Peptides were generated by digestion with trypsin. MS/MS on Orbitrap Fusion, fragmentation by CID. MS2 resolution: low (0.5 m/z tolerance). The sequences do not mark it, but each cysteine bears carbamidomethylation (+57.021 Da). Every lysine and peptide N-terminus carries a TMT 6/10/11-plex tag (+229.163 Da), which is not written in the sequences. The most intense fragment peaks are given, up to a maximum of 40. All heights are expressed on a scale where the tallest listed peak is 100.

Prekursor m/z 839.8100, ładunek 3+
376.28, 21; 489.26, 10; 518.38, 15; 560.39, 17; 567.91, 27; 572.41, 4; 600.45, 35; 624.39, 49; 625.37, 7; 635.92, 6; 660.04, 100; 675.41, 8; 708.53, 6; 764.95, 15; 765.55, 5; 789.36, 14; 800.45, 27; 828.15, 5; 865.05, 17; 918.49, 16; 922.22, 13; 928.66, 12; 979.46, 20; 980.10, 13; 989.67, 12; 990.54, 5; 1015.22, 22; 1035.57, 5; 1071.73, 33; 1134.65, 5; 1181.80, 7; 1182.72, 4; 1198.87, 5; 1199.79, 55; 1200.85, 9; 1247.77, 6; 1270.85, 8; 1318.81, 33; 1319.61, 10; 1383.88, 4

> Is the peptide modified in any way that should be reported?
No, none to report.

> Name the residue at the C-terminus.
The residue is lysine (K).

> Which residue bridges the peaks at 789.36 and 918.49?
It works out to 129.13, which fits glutamate (E) (residue mass 129.04).

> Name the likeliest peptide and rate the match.
REMIFEVLAPLAENDAIK [99%]

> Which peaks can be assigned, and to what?
660.04 is b9(2+), 1199.79 is y9, 624.39 is b8(2+), 600.45 is y9(2+), 1318.81 is b9, 1071.73 is b17(2+), 567.91 is b7(2+), 800.45 is b12(2+), 1015.22 is b16(2+), 376.28 is y1, 979.46 is b15(2+), 865.05 is b13(2+), 560.39 is y3, 918.49 is y6, 764.95 is b11(2+), 518.38 is b6(2+), 789.36 is y5, 922.22 is b14(2+), 989.67 is y7, 489.26 is y2, 1200.85 is y9 13C, 1270.85 is y10, 675.41 is y4, 1181.80 is y9-H2O, 1247.77 is b8, 635.92 is y10(2+), 708.53 is b10(2+), 1134.65 is b7, 990.54 is y7 13C, 1035.57 is b6, 1182.72 is y9-H2O 13C, 1383.88 is y11